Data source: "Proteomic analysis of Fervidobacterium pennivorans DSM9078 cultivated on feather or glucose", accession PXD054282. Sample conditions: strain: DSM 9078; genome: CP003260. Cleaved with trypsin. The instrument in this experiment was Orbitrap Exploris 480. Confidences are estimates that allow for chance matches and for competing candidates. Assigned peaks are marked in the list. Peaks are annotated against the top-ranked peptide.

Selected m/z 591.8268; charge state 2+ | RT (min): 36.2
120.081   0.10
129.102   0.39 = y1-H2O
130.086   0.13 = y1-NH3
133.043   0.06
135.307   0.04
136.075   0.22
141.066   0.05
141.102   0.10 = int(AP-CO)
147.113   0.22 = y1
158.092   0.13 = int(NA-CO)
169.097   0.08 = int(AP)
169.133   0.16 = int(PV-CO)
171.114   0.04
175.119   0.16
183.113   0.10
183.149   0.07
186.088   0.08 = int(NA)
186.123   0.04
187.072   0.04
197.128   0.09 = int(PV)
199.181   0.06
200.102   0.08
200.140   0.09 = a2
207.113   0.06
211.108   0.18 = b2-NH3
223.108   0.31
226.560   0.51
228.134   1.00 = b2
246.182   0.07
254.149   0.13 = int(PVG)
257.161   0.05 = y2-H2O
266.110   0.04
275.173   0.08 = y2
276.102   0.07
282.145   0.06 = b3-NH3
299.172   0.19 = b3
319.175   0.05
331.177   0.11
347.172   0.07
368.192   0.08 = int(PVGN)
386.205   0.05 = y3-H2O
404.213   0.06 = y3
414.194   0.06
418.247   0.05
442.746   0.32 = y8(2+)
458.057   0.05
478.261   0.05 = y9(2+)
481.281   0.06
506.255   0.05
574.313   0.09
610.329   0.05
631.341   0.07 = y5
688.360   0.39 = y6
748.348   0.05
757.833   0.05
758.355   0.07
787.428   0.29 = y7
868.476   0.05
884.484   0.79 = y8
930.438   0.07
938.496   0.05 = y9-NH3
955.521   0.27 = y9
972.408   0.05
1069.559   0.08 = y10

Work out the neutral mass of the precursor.
The value is 1181.639 Da, the product of (m/z − 1.00728) and 2.

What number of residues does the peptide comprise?
The peptide has 11 residues.

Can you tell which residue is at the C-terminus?
Lysine, written K.

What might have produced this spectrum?
INAPVGNIEQK
Conf.: 0.99

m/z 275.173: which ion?
The peak at m/z 275.173 comes from y2, that is, the last 2 residues (QK), charge 1+.

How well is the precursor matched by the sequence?
Computed m/z 591.8275, giving -1.2 ppm error.